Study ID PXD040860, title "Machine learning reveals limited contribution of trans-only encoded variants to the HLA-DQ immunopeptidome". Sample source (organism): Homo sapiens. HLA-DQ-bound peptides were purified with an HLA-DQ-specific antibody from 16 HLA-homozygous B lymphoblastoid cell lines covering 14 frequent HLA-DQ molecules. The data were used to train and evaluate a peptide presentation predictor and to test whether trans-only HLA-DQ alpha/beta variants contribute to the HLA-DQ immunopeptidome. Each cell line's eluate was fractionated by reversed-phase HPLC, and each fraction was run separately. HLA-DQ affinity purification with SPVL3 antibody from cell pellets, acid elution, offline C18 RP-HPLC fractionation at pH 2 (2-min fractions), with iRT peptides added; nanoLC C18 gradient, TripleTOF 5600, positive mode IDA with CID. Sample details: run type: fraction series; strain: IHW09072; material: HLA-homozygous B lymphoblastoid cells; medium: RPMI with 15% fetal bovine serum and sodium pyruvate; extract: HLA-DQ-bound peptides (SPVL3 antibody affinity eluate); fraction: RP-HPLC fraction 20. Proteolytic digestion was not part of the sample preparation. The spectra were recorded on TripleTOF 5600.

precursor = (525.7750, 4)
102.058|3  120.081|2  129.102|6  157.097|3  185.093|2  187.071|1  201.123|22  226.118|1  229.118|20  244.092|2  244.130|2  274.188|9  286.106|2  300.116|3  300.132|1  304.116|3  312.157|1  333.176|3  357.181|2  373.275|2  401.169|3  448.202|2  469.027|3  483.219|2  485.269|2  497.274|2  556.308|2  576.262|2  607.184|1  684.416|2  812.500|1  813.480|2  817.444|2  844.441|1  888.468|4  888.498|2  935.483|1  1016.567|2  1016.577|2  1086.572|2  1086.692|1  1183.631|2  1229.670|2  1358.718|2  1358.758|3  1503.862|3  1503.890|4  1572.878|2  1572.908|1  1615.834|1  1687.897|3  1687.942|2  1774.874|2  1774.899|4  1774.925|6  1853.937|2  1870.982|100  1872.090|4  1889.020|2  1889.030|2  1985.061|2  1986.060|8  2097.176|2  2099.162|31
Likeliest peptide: VEPSDTIENVKAKIQDKEG, high
PTMs: none
Elemental formula: C89H150N24O34
Monoisotopic mass: 2099.0746 Da
Intensity explained: 29%
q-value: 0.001
Precursor neutral mass: 2099.071 Da
Order not fixed by the main ion series: V1-E2, T6-I7, N9-V10, K13-I14, K17-G19
Ions assigned:
immonium E: 102.058
y2-H2O: 187.071
a2: 201.123
b2: 229.118
int SDT-H2O: 286.106
int PSD: 300.116
int SDT: 304.116
y3: 333.176
int IEN: 357.181
int PSDT: 401.169
y4: 448.202
int KIQD: 485.269
y5: 576.262
y7: 817.444
y15++: 844.441
y8: 888.468
y9: 1016.577
y11: 1229.670
y12: 1358.718
y14: 1572.878
y15: 1687.897
y16: 1774.925
y17-H2O: 1853.937